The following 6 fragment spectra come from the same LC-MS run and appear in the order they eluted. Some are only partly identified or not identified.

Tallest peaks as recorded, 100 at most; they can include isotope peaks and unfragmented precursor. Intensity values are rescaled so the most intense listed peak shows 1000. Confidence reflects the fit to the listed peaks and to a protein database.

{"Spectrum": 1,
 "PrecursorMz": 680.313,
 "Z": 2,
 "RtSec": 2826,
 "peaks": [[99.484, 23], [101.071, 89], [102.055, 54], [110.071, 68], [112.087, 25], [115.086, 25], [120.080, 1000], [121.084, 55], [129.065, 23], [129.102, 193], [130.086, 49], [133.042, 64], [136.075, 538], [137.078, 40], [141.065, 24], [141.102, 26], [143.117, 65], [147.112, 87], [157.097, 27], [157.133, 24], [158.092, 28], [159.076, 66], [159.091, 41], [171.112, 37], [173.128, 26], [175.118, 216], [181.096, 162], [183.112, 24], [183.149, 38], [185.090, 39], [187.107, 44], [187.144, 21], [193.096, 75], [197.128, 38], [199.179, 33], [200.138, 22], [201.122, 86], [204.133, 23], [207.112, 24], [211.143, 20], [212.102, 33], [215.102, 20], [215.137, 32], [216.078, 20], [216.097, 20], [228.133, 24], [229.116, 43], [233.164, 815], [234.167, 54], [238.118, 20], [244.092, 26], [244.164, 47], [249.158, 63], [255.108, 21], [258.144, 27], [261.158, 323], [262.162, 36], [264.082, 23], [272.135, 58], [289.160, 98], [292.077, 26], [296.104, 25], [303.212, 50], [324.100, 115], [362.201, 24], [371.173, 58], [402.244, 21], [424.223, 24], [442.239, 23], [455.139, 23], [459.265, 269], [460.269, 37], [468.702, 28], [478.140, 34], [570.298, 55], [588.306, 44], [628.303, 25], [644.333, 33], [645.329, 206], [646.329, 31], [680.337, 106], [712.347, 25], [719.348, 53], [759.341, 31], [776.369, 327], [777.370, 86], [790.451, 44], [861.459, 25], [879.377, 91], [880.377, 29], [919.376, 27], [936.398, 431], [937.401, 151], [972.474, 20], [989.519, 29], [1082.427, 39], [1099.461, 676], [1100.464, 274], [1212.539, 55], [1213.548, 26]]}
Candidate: FLYC[Carbamidomethyl]ME[Carbamidomethyl]GINR
Match confidence: 60%
Not ruled out: FLYC[Carbamidomethyl]M[Carbamidomethyl]EGINR (confidence 15%)
Measured neutral mass: 1358.611 Da
Fragment assignments (first sequence):
y(1)+ +R 175.118
y(2)+ +N 289.160
y(3)+ +I 402.244
y(4)+ +G 459.265
y(5)+ +E[Carbamidomethyl] 645.329
y(6)+ +M 776.369
y(7)+ +C[Carbamidomethyl] 936.398
y(7)++ 468.702
y(8)+ +Y 1099.461
y(9)+ +L 1212.539
b(2)+ +FL 261.158
b(3)+ +Y 424.223
y(1)-NH3+ 158.092
y(2)-NH3+ 272.135
y(4)-NH3+ 442.239
y(5)-NH3+ 628.303
y(6)-NH3+ 759.341
y(7)-NH3+ 919.376
y(8)-NH3+ 1082.427
a(2)+ 233.164
int(GI-CO) 143.117
int(GI) 171.112
int(IN-CO) 200.138
int(E[Carbamidomethyl]G-CO) 216.097
int(IN) 228.133
int(E[Carbamidomethyl]G) 244.092
int(C[Carbamidomethyl]M-CO) 264.082
int(C[Carbamidomethyl]M) 292.077
int(YC[Carbamidomethyl]-CO) 296.104
int(YC[Carbamidomethyl]) 324.100
int(YC[Carbamidomethyl]M) 455.139
int(C[Carbamidomethyl]ME[Carbamidomethyl]) 478.140
Imm-R-NH3 112.087
Imm-F 120.080
Imm-C(cam) 133.042
Imm-Y 136.075
Imm-F isotope 121.084
Imm-Y isotope 137.078
a(2)+ isotope 234.167
b(2)+ isotope 262.162
y(4)+ isotope 460.269
y(5)+ isotope 646.329
y(6)+ isotope 777.370
y(7)+ isotope 937.401
y(8)+ isotope 1100.464
y(9)+ isotope 1213.548

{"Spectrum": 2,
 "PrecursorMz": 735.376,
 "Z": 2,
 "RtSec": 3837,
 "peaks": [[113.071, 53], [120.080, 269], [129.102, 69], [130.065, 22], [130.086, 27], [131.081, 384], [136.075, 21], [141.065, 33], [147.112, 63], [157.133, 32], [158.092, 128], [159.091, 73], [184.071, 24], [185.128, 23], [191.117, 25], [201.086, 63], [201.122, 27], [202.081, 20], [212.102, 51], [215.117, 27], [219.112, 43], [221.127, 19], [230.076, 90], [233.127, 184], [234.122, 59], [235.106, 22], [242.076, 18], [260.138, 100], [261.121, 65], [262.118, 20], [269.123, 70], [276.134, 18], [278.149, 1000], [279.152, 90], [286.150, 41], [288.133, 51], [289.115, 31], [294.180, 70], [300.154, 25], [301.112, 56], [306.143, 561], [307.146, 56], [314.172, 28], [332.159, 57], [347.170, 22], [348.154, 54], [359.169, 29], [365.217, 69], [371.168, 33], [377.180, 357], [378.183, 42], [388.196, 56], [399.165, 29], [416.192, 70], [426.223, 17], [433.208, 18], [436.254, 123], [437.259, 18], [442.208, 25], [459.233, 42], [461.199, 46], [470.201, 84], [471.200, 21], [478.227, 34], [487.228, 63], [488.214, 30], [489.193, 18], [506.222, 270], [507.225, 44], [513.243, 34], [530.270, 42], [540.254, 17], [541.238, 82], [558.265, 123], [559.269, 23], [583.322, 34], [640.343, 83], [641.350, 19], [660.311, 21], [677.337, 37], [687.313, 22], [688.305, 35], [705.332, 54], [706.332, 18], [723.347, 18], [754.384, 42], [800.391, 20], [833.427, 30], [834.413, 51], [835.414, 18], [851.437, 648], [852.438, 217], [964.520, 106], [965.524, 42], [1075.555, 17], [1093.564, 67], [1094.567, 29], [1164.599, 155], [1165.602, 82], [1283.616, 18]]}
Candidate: [Carbamidomethyl]-TFAEIPNGFAAFK
Match confidence: 85%
Not ruled out: none
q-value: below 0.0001
Measured neutral mass: 1468.737 Da
Fragment assignments:
y(1)+ +K 147.112
y(2)+ +F 294.180
y(3)+ +A 365.217
y(4)+ +A 436.254
y(5)+ +F 583.322
y(6)+ +G 640.343
y(7)+ +N 754.384
y(8)+ +P 851.437
y(8)++ 426.223
y(9)+ +I 964.520
y(10)+ +E 1093.564
y(11)+ +A 1164.599
b(2)+ +[Carbamidomethyl]-TF 306.143
b(3)+ +A 377.180
b(4)+ +E 506.222
y(1)-H2O+ 129.102
y(1)-NH3+ 130.086
y(8)-NH3+ 834.413
y(10)-H2O+ 1075.555
b(2)-H2O+ 288.133
b(3)-H2O+ 359.169
b(4)-H2O+ 488.214
a(1)+ 131.081
a(2)+ 278.149
a(4)+ 478.227
int(FA-CO) 191.117
int(AE) 201.086
int(PN) 212.102
int(FA) 219.112
int(PNG) 269.123
int(GFA) 276.134
int(AEI) 314.172
int(GFAA) 347.170
int(FAE) 348.154
int(PNGF) 416.192
int(PNGFA) 487.228
int(PNGFAA) 558.265
Imm-F 120.080
a(2)+ isotope 279.152
b(2)+ isotope 307.146
b(3)+ isotope 378.183
y(4)+ isotope 437.259
b(4)+ isotope 507.225
int(PNGFAA) isotope 559.269
y(6)+ isotope 641.350
y(8)-NH3+ isotope 835.414
y(8)+ isotope 852.438
y(9)+ isotope 965.524
y(10)+ isotope 1094.567
y(11)+ isotope 1165.602

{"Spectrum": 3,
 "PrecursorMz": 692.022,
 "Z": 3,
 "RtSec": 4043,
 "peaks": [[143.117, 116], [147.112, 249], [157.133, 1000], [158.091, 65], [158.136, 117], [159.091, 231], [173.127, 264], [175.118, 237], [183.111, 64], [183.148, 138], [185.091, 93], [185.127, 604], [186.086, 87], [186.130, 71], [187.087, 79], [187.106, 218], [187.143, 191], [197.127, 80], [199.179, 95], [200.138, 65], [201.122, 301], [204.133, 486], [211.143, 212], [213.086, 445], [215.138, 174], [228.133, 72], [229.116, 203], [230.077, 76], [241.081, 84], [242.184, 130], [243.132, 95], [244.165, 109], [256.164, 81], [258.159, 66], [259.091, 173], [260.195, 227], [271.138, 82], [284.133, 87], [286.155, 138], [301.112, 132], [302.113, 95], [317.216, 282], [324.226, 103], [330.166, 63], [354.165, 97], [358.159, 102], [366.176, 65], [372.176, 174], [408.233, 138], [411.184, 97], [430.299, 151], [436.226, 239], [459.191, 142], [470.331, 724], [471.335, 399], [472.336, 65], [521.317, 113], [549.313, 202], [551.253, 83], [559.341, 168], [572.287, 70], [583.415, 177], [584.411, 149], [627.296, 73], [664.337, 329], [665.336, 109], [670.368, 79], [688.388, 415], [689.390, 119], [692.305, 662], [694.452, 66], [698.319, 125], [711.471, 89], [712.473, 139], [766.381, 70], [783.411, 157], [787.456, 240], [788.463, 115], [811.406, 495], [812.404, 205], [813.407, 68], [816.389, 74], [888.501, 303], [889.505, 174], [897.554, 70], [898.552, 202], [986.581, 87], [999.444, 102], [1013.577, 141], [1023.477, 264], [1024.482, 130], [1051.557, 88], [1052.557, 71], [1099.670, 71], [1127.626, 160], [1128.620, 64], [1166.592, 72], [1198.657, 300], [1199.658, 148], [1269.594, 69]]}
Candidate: IANHIDFPDYTVEELLK[Carbamidomethyl]
Match confidence: 70%
Not ruled out: none
Measured neutral mass: 2073.044 Da
Fragment assignments:
y(1)+ +K[Carbamidomethyl] 204.133
y(2)+ +L 317.216
y(3)+ +L 430.299
y(4)+ +E 559.341
y(5)+ +E 688.388
y(6)+ +V 787.456
y(7)+ +T 888.501
y(8)+ +Y 1051.557
y(9)+ +D 1166.592
b(2)+ +IA 185.127
b(4)+ +NH 436.226
b(5)+ +I 549.313
b(6)+ +D 664.337
b(7)+ +F 811.406
b(9)+ +PD 1023.477
y(1)-NH3+ 187.106
y(5)-H2O+ 670.368
b(11)-H2O+ 1269.594
a(2)+ 157.133
a(4)+ 408.233
a(5)+ 521.317
a(7)+ 783.411
int(TVE) 330.166
int(EEL-H2O) 354.165
int(VEE) 358.159
int(HID) 366.176
int(EEL) 372.176
a(2)+ isotope 158.136
b(2)+ isotope 186.130
b(6)+ isotope 665.336
y(5)+ isotope 689.390
y(6)+ isotope 788.463
b(7)+ isotope 812.404
b(7)+ 2nd isotope 813.407
y(7)+ isotope 889.505
b(9)+ isotope 1024.482
y(8)+ isotope 1052.557

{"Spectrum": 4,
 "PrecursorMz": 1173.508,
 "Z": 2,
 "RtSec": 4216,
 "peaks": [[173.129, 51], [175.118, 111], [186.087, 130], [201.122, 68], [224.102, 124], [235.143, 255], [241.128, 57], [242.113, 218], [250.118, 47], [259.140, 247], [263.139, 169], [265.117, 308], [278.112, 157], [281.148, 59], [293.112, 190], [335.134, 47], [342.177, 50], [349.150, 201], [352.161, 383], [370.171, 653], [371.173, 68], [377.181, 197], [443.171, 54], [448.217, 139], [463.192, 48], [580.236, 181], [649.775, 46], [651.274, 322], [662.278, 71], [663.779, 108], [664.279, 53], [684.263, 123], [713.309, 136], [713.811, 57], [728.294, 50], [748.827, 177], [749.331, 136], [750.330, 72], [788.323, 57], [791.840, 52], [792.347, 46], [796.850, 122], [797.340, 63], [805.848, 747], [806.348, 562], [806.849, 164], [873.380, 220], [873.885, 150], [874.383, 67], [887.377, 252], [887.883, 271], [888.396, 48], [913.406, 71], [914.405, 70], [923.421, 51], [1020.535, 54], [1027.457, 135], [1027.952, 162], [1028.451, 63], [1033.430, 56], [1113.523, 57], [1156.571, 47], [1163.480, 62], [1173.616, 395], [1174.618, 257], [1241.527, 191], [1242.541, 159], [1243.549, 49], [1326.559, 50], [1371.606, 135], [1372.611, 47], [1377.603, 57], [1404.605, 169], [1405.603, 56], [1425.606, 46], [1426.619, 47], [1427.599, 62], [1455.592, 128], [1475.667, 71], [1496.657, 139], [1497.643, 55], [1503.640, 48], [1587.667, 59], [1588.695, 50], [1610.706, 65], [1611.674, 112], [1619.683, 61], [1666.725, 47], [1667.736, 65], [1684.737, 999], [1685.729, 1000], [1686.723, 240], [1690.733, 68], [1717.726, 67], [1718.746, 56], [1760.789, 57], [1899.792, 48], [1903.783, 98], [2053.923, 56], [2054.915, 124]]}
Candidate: unknown
Measured neutral mass: 2345.001 Da

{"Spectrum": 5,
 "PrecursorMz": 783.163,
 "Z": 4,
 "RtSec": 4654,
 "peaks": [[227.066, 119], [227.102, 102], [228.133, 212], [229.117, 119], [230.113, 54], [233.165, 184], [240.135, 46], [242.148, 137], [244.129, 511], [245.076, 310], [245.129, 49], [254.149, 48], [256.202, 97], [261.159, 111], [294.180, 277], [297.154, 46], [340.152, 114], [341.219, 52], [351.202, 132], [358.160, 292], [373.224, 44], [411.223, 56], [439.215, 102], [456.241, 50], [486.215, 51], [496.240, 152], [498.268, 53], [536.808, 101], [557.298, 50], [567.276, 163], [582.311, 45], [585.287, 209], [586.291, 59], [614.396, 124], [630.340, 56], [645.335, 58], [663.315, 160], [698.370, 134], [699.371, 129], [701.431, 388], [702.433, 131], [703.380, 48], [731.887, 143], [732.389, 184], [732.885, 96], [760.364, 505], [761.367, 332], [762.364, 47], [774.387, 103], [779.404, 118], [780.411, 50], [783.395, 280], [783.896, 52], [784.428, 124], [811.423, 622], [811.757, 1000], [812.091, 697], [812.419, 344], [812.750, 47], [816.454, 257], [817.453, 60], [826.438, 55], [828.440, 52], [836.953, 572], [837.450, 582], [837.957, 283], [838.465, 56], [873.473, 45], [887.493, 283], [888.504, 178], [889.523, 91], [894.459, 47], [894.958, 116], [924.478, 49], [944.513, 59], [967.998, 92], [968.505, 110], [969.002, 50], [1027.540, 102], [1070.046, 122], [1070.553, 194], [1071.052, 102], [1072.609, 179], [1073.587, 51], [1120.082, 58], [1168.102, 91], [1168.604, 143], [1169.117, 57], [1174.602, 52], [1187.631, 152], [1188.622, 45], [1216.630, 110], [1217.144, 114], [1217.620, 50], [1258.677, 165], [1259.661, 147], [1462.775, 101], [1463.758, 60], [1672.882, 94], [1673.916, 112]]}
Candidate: EDLVGAIPPVGFFDPLGFADK[Carbamidomethyl]ADSPTLKR
Match confidence: 50%
Not ruled out: EDLVGAIPPVGFFDPLGFADKAD[Carbamidomethyl]SPTLKR (confidence 20%)
Measured neutral mass: 3128.623 Da
Fragment assignments (first sequence):
y(5)+ 614.396
y(6)+ +S 701.431
y(7)+ +D 816.454
y(8)+ +A 887.493
y(9)+ +K[Carbamidomethyl] 1072.609
y(9)++ 536.808
y(10)+ +D 1187.631
y(11)+ +A 1258.677
y(12)++ +F 703.380
y(13)+ +G 1462.775
y(13)++ 731.887
y(15)+ +PL 1672.882
y(15)++ 836.953
y(16)++ +D 894.459
y(17)++ +F 967.998
y(19)++ +GF 1070.046
y(21)++ +PV 1168.102
y(22)++ +P 1216.630
y(22)+++ 811.423
b(2)+ +ED 245.076
b(3)+ +L 358.160
b(6)+ +VGA 585.287
b(7)+ +I 698.370
y(15)-NH3++ 828.440
b(2)-H2O+ 227.066
b(3)-H2O+ 340.152
b(4)-H2O+ 439.215
b(5)-H2O+ 496.240
b(6)-H2O+ 567.276
int(VGA) 228.133
int(DL) 229.117
int(GAI) 242.148
int(PVG) 254.149
int(PPV) 294.180
int(LVGA) 341.219
int(PPVG) 351.202
int(PPVGF) 498.268
int(PPVGFF) 645.335
int(PVGFFD) 663.315
b(6)+ isotope 586.291
y(6)+ isotope 702.433
y(13)++ isotope 732.389
y(13)++ 2nd isotope 732.885
y(22)+++ isotope 811.757
y(22)+++ 2nd isotope 812.091
y(22)+++ 3rd isotope 812.419
y(7)+ isotope 817.453
y(15)++ isotope 837.450
y(15)++ 2nd isotope 837.957
y(15)++ 3rd isotope 838.465
y(17)++ isotope 968.505
y(17)++ 2nd isotope 969.002
y(19)++ isotope 1070.553
y(19)++ 2nd isotope 1071.052
y(21)++ isotope 1168.604

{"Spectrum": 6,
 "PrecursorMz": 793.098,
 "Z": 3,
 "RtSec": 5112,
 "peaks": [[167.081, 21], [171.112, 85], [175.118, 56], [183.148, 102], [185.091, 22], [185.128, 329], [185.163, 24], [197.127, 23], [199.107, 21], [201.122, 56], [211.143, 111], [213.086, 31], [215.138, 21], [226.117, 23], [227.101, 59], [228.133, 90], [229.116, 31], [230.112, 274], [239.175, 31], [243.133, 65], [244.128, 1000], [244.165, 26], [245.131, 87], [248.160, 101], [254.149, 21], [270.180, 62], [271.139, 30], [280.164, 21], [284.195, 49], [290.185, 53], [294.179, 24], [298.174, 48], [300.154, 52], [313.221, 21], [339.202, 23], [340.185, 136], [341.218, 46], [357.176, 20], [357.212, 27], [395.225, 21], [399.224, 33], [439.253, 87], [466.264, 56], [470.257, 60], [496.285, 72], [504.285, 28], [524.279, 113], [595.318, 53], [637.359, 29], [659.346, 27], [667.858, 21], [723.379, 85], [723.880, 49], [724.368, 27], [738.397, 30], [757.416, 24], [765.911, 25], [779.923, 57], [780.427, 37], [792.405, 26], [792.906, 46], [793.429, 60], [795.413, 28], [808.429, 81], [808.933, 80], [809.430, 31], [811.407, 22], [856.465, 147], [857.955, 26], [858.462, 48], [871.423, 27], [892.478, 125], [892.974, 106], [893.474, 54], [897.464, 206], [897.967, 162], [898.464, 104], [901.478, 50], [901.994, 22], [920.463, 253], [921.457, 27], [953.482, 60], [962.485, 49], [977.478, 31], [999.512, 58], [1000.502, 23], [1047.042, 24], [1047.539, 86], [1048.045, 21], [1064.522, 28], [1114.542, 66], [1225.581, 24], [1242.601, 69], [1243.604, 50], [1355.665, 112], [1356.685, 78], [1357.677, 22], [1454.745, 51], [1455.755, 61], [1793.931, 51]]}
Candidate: IAVGLEPLEVLQDKFEEAFTK as its M+1 isotope
Match confidence: 99%
Not ruled out: none
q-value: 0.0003
Measured neutral mass: 2376.272 Da (M+1 peak)
Fragment assignments:
y(2)+ +TK 248.160
y(3)+ +F 395.225
y(4)+ +A 466.264
y(5)+ +E 595.318
y(7)+ +FE 871.423
y(8)+ +K 999.512
y(9)+ +D 1114.542
y(10)+ +Q 1242.601
y(11)+ +L 1355.665
y(12)+ +V 1454.745
y(15)+ +PLE 1793.931
y(15)++ 897.464
y(18)++ +GLE 1047.042
b(2)+ +IA 185.128
b(3)+ +V 284.195
b(4)+ +G 341.218
y(10)-NH3+ 1225.581
y(16)-NH3++ 953.482
a(4)+ 313.221
int(AVG) 228.133
int(VGL) 270.180
int(GLE) 300.154
int(LEP) 340.185
int(LQD) 357.176
int(VGLE) 399.224
int(PLEV) 439.253
int(EVLQ) 470.257
y(15)++ isotope 897.967
y(15)++ 2nd isotope 898.464
y(18)++ isotope 1047.539
y(18)++ 2nd isotope 1048.045
y(10)+ isotope 1243.604
y(12)+ isotope 1455.755

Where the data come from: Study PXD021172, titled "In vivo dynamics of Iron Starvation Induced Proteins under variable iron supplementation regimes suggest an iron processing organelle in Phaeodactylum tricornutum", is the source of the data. The sample was sourced from Phaeodactylum tricornutum. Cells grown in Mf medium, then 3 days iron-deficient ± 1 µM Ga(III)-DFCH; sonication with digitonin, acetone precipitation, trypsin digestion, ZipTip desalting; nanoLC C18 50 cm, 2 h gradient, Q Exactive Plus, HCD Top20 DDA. Sample conditions: material: cells. The digest was prepared with trypsin. Tandem mass spectra were obtained on Q Exactive Plus.